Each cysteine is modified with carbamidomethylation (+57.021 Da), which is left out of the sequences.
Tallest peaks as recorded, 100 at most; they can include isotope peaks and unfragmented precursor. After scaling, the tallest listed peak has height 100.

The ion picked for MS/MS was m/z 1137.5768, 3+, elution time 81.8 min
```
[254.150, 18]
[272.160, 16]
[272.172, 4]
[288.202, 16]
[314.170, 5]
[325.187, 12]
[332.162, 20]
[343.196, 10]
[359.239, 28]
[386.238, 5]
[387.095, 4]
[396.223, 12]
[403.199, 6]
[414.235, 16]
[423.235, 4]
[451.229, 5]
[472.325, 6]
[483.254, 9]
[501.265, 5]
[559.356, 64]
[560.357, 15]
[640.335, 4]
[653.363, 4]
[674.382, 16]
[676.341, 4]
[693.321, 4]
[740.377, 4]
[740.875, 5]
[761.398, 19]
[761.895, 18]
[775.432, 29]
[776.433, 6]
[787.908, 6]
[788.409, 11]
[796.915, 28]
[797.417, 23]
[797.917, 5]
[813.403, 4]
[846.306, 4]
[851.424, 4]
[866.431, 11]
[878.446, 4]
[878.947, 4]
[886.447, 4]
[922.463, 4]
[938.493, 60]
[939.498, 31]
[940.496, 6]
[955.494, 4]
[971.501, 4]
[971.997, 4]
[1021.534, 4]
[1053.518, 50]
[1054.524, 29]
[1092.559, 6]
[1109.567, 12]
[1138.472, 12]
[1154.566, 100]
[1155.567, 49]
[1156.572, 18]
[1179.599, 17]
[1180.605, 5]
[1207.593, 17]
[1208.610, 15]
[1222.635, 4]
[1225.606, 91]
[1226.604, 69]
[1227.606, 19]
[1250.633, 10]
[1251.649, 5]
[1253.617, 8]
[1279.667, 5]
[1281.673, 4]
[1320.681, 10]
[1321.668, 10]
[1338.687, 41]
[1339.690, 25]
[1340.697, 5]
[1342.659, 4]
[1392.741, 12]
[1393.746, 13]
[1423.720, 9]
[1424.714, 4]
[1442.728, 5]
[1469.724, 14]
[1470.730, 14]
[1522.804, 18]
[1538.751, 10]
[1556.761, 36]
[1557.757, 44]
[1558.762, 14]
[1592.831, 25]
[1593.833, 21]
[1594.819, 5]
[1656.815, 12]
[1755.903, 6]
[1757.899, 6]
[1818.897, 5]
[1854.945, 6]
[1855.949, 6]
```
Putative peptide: GLTAASGIDALTHALEAYVSMLATDYTDSLALR
Estimated confidence: 99%
Modifications: none; Elemental formula: C149H240N38O51S; Error: +0.3 ppm; Explained intensity: 87%; Cleavages seen: 23 of 32; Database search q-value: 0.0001; Taxon: Acetivibrio thermocellus; Precursor neutral mass: 3409.709 Da
Peaks accounted for: 254.15 b3-H2O; 272.16 b3; 288.20 y2; 314.17 int ALE; 325.19 b4-H2O; 332.16 int SML; 343.20 b4; 359.24 y3; 386.24 a5; 396.22 b5-H2O; 403.20 int SMLA; 414.24 b5; 423.24 int ALTH; 451.23 int HALE; 472.33 y4; 483.25 b6-H2O; 501.27 b6; 559.36 y5; 560.36 y5 M+1; 640.34 b14²⁺; 653.36 b8-H2O; 674.38 y6; 761.40 b16²⁺; 761.90 b16²⁺ M+1; 775.43 y7; 776.43 y7 M+1; 787.91 b17-H2O²⁺; 796.92 b17²⁺; 797.42 b17²⁺ M+1; 797.92 b17²⁺ M+2; 878.45 b18²⁺; 878.95 b18²⁺ M+1; 938.49 y8; 939.50 y8 M+1; 940.50 y8 M+2; 971.50 b20²⁺; 972.00 b20²⁺ M+1; 1053.52 y9; 1054.52 y9 M+1; 1154.57 y10; 1155.57 y10 M+1; 1156.57 y10 M+2; 1179.60 b24²⁺; 1207.59 y11-H2O; 1208.61 b13; 1225.61 y11; 1226.60 y11 M+1; 1227.61 y11 M+2; 1279.67 b14; 1320.68 y12-H2O; 1321.67 y12-NH3; 1338.69 y12; 1339.69 y12 M+1; 1340.70 y12 M+2; 1392.74 b15; 1393.75 b15 M+1; 1469.72 y13; 1470.73 y13 M+1; 1538.75 y14-H2O; 1556.76 y14; 1557.76 y14 M+1; 1558.76 y14 M+2; 1592.83 b17; 1593.83 b17 M+1; 1755.90 b18; 1818.90 y16; 1854.95 b19; 1855.95 b19 M+1

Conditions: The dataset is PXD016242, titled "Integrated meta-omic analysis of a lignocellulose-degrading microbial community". Experimental condition: organism: SEM1b microbial consortium (Ruminiclostridium thermocellum, Coprothermobacter proteolyticus, Methanothermobacter thermautotrophicus and others); material: cells from culture; medium: spruce cellulose medium; time: 18 h. Cleaved with trypsin. The mass spectrometer used was Q Exactive, with HCD as the fragmentation method.